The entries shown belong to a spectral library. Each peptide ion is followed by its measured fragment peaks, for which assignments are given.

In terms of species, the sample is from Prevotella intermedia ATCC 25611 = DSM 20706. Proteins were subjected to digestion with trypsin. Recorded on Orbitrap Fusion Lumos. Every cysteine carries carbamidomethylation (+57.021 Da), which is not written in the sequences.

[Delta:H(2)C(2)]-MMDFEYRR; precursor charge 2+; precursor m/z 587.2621
86.096 : 22
104.053 : 4 (M immonium)
110.071 : 7
112.087 : 7 (R-NH3 immonium)
120.080 : 12 (F immonium)
129.102 : 5
130.068 : 53 (a1)
136.075 : 9 (Y immonium)
145.097 : 9
147.112 : 6
158.063 : 10 (b1)
171.112 : 10
173.092 : 6
175.119 : 38 (y1)
183.150 : 3
187.090 : 2
197.128 : 4
198.103 : 2
199.107 : 3
201.123 : 3
212.480 : 3
218.070 : 2
226.118 : 3
228.134 : 6
233.165 : 9
247.645 : 8
249.123 : 3
261.109 : 37 (a2)
261.123 : 4
263.089 : 3
273.089 : 4
289.104 : 17 (b2)
291.165 : 3
294.180 : 4
300.155 : 3
314.193 : 3 (y2-NH3)
377.187 : 3 (y5-NH3++)
385.701 : 100 (y5++)
392.143 : 3 (internal-DFE)
404.131 : 24 (b3)
421.246 : 3
424.510 : 3
443.214 : 5 (y6++)
477.255 : 10 (y3-NH3)
494.283 : 13 (y3)
496.977 : 3
503.232 : 3
508.735 : 14 (y7++)
521.742 : 6
523.205 : 7 (a4)
523.300 : 4
536.304 : 4
536.808 : 6
537.307 : 6
549.307 : 3
551.200 : 6 (b4)
557.236 : 5
563.256 : 3
578.257 : 9 (parent-H2O++)
578.751 : 10 (parent-NH3++)
596.285 : 4 (internal-FEYR)
606.301 : 8 (y4-NH3)
608.284 : 3
614.291 : 6
622.360 : 5
627.385 : 3
628.387 : 6
678.905 : 7
680.240 : 5 (b5)
710.361 : 5
711.307 : 5
729.319 : 4
753.368 : 16 (y5-NH3)
755.474 : 3
768.403 : 3
770.395 : 7 (y5)
792.960 : 4
797.460 : 5
818.423 : 16
825.387 : 8
832.468 : 8
850.381 : 3
851.380 : 3
861.461 : 7
868.394 : 45 (y6-NH3)
872.449 : 3
881.481 : 3
885.420 : 11 (y6)
900.461 : 3
901.462 : 3
913.405 : 10
933.460 : 3
934.548 : 4
999.419 : 18
1016.449 : 3
1017.416 : 18
1061.505 : 9
1073.603 : 3
1074.503 : 3
1130.478 : 3
Estimated confidence: fairly high